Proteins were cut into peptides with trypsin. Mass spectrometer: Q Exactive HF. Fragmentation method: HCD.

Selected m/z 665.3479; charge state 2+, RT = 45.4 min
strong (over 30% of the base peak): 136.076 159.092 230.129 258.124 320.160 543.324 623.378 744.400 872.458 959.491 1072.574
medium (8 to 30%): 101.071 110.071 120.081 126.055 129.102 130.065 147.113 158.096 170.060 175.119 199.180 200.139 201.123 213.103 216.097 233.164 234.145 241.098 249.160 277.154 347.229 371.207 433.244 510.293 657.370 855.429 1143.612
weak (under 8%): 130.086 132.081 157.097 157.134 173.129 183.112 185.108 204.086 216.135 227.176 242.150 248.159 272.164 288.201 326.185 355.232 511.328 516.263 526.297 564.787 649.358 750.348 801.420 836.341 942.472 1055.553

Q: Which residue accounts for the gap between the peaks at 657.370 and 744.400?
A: The difference is 87.030, which corresponds to serine (S), residue mass 87.032.

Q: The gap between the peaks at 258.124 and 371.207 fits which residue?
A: The spacing of 113.083 matches leucine or isoleucine (L/I), whose residue mass is 113.084.

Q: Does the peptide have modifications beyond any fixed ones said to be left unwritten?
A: No reportable modification.

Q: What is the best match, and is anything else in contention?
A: WALSQSNPSALR
Conf.: near certain, 99%

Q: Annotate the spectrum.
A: imm(Q) (101.071) | imm(W) (159.092) | int LS-CO (173.129) | y1 (175.119) | int LS-H2O (183.112) | int LS (201.123) | int SQ (216.097) | a2 (230.129) | b2 (258.124) | y2 (288.201) | b3 (371.207) | y5-NH3 (526.297) | y5 (543.324) | y6 (657.370) | y7 (744.400) | y8-NH3 (855.429) | y8 (872.458) | y9-NH3 (942.472) | y9 (959.491) | y10-NH3 (1055.553) | y10 (1072.574) | y11 (1143.612)

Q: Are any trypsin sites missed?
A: It has none.

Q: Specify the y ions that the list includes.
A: y1, y2, y5, y6, y7, y8, y9, y10 and y11.